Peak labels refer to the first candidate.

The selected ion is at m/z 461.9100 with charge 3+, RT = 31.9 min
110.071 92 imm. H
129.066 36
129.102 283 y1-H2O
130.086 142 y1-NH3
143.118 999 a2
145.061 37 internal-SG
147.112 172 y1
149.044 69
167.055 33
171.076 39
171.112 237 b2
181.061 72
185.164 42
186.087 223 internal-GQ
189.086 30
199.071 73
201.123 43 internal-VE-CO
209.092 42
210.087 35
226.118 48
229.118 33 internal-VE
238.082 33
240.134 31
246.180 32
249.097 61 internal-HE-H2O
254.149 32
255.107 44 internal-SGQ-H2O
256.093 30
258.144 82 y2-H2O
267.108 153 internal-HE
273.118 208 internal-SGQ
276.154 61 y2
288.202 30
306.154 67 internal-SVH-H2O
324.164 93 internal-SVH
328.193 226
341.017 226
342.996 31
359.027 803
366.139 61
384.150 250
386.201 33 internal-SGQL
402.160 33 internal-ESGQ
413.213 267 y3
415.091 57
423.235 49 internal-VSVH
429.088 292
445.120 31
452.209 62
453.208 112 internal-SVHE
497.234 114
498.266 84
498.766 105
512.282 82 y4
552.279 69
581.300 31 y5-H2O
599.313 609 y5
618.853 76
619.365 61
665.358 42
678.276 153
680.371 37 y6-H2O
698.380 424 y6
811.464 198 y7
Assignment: AVESGQLVSVHEK via the M+1 peak
Estimated confidence: possible
Also possible: AVESGQ(deam)LVSVHEK, unlikely
The 1 Da shift has two readings: isotope or deamidation.
Taxon: Homo sapiens | Precursor neutral mass: 1382.708 Da (M+1 peak)

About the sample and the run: Species sampled: Homo sapiens. Proteins were digested with trypsin. Fragmented by HCD.